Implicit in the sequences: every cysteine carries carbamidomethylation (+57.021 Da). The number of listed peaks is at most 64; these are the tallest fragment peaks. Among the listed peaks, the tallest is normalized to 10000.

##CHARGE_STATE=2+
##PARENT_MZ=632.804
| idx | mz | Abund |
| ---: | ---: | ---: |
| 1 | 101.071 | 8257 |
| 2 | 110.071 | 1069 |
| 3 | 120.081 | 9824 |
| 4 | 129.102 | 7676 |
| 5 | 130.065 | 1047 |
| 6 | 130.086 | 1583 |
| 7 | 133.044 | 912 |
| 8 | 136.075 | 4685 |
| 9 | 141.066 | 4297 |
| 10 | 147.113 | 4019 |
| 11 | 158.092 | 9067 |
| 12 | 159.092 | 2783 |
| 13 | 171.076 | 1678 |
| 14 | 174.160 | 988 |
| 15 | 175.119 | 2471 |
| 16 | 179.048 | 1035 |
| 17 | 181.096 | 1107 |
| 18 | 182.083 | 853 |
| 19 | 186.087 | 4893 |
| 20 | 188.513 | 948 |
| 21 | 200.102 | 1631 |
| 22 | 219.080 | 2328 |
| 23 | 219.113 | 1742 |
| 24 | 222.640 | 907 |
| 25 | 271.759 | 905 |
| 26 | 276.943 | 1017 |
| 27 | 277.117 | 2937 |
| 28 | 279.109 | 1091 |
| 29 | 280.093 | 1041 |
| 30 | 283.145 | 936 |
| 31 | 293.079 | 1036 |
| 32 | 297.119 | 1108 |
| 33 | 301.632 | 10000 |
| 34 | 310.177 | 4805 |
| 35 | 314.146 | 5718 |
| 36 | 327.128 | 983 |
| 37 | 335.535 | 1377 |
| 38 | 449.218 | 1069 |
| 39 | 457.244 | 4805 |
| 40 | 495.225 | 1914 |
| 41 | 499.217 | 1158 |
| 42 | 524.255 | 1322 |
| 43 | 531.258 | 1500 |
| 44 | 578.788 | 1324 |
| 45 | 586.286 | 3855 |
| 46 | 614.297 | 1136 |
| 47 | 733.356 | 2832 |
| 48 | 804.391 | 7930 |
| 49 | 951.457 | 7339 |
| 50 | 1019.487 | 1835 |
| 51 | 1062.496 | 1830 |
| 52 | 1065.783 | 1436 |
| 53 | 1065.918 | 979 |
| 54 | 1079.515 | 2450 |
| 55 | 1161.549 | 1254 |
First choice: NAQFAFEFYK, 0.99
Mods: none; Formula: C62H81N13O16; Calculated mass: 1263.5924 Da; Explained intensity: 66%; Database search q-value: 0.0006; Termini: one end was not made by the enzyme; Residues whose order the peaks leave open: N1-A2
Peak assignments: immonium Q = 101.071; immonium F = 120.081; y1-H2O = 129.102; y1-NH3 = 130.086; immonium Y = 136.075; y1 = 147.113; a2 = 158.092; b2 = 186.087; internal AQ = 200.102; internal FA = 219.113; internal FE = 277.117; b3-NH3 = 297.119; y2 = 310.177; b3 = 314.146; y3 = 457.244; internal FAFE = 495.225; y8-H2O++ = 531.258; y4 = 586.286; y5 = 733.356; y6 = 804.391; y7 = 951.457; y8-NH3 = 1062.496; y8 = 1079.515

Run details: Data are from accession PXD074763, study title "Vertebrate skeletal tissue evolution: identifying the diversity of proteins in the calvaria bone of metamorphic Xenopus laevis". Sample species: Xenopus laevis. The sample: material: calvaria bone (frontoparietal); time: stage NF60 (metamorphic tadpole). Digested with trypsin. Mass spectrometer: Q Exactive HF-X. Charge deconvolution was applied to those fragments whose charge was readable.